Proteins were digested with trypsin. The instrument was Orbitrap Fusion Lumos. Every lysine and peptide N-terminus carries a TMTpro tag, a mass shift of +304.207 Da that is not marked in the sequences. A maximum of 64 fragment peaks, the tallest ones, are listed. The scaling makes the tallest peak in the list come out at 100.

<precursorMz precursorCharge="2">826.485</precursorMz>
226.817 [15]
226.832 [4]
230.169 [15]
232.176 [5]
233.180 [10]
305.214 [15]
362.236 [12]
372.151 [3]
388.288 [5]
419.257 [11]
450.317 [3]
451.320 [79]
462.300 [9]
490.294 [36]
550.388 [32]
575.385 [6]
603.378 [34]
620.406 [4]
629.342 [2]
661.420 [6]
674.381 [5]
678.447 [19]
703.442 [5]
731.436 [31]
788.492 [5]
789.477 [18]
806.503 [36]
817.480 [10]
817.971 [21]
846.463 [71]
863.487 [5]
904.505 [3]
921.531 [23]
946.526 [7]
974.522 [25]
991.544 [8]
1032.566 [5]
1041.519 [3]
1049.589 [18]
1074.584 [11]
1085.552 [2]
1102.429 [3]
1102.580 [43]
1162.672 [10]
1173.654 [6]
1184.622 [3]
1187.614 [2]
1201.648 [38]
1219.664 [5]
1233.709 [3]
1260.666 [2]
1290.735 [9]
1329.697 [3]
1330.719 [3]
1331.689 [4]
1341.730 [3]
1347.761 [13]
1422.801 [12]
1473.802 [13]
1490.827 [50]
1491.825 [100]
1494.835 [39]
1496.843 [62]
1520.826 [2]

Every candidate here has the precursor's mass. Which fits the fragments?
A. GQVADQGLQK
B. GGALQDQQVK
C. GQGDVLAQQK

B
Matched b and y ion counts: 6 for A, 18 for B and 6 for C.

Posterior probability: 0.99
Fragment assignments: cleaved tag at 305.214 | b1 at 362.236 | int(QDQ) at 372.151 | b2 at 419.257 | y1 at 451.320 | a3 at 462.300 | b3 at 490.294 | y2 at 550.388 | a4 at 575.385 | b4 at 603.378 | y3-NH3 at 661.420 | y3 at 678.447 | a5 at 703.442 | b5 at 731.436 | y4-H2O at 788.492 | y4-NH3 at 789.477 | y4 at 806.503 | parent-H2O²⁺ at 817.480 | parent-NH3²⁺ at 817.971 | b6 at 846.463 | y5-NH3 at 904.505 | y5 at 921.531 | a7 at 946.526 | b7 at 974.522 | y6-NH3 at 1032.566 | y6 at 1049.589 | a8 at 1074.584 | b8-NH3 at 1085.552 | b8 at 1102.580 | y7 at 1162.672 | a9 at 1173.654 | b9-NH3 at 1184.622 | b9 at 1201.648 | y8 at 1233.709 | y9 at 1290.735